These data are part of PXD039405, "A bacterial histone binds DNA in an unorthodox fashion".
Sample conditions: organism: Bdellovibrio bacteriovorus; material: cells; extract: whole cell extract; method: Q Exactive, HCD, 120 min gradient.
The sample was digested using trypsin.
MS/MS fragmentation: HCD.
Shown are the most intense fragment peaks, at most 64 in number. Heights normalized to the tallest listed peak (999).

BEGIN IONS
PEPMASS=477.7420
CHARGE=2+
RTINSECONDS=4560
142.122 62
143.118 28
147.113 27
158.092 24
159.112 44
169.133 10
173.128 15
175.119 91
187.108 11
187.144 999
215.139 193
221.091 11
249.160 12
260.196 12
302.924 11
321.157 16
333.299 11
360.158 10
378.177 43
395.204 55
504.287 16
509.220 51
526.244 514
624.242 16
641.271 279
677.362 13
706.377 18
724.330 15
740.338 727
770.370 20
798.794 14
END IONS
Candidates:
* TIVDMGYR [fairly confident]
Modified residues: none
Chemical formula: C41H67N11O13S
Error: +5.6 ppm
Share of listed intensity explained: 90%
Bonds covered: 5 of 7
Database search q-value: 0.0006
Measured neutral mass: 953.469 Da
Order taken from the database: T1-I2, G6-Y7
Fragment annotation:
ion	m/z
y1-NH3	158.092
y1	175.119
a2	187.144
b2	215.139
int. GY	221.091
y2-NH3	321.157
y3-NH3	378.177
y3	395.204
y4-NH3	509.220
y4	526.244
y5-NH3	624.242
y5	641.271
y6	740.338